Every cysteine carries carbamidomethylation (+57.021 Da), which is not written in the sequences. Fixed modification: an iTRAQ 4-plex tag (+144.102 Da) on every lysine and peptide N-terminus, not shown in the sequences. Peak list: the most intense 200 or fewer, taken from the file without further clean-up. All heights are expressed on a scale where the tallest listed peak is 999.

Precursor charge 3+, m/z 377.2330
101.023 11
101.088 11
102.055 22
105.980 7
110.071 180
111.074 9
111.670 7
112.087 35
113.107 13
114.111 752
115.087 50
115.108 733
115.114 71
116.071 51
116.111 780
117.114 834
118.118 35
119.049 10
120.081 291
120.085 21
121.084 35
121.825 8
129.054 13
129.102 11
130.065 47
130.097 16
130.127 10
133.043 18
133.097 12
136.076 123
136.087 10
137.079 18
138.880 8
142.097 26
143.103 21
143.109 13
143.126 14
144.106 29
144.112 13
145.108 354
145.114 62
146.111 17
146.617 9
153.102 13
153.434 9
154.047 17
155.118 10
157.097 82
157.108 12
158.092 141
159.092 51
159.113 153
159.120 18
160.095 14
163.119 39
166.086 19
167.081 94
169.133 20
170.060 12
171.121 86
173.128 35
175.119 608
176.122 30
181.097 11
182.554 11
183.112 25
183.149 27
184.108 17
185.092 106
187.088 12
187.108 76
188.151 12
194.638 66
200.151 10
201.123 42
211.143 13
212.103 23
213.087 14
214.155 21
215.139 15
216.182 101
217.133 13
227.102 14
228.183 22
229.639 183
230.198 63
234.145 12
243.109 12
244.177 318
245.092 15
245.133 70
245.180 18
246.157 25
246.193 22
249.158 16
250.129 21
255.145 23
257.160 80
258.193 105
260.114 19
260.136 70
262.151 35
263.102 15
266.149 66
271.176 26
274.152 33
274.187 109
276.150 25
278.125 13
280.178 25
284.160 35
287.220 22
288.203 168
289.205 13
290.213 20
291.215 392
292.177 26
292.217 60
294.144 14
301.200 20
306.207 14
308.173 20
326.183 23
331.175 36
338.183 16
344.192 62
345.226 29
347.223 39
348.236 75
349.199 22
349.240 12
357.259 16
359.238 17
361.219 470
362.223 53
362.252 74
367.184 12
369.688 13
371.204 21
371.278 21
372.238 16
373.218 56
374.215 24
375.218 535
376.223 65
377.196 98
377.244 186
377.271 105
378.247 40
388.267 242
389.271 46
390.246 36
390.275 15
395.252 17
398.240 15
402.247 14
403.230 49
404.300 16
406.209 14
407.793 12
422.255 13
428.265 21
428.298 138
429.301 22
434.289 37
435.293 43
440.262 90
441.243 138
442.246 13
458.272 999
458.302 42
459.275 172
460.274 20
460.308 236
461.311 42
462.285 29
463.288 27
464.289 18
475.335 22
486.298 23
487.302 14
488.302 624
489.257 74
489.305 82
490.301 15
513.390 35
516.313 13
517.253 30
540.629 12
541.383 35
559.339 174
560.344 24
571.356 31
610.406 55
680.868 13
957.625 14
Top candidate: VMLALPSVR (99%)
Formula: C48[13C]3H92N13[15N]O12S
Monoisotopic mass: 1128.6811 Da
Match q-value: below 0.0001
Source protein: Protein phosphatase 1 regulatory subunit 7 (Ppp1r7, Q3UM45)
Protein positions: 344-352
Organism: Mus musculus
Stretches of unproven order: none
Fragment matches:
458.27: y4
117.11: reporter
116.11: reporter
114.11: reporter
115.11: reporter
488.30: b3
175.12: y1
375.22: b2
361.22: y3
145.11: whole tag
244.18: b1
460.31: a3
229.64: y4(2+)
559.34: b4
459.28: y4 isotope
159.11: int(SV-CO)
158.09: y1-NH3
441.24: y4-NH3
274.19: y2
185.09: int(PS)
216.18: a1
167.08: int(PS-H2O)
440.26: y4-H2O
489.31: b3 isotope
157.10: int(PS-CO)
257.16: y2-NH3
187.11: int(SV)
115.11: reporter
245.13: int(ML)
266.15: int(PSV-H2O)
376.22: b2 isotope
344.19: y3-NH3
362.22: y3 isotope
461.31: a3 isotope
347.22: a2
284.16: int(PSV)
118.12: reporter isotope
112.09: Imm-R-NH3
571.36: y5
176.12: y1 isotope
183.15: int(LP-CO)
560.34: b4 isotope
460.27: y4 2nd isotope
245.18: b1 isotope
146.11: whole tag isotope
442.25: y4-NH3 isotope
211.14: int(LP)
157.11: y1-H2O

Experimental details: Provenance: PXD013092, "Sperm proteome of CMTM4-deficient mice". Sampled organism(s): Mus musculus. Conditions of this sample: material: sperm; itraq mix: Cmtm4 knockout and wild type. Protease for the digest: trypsin. Measured on Q Exactive.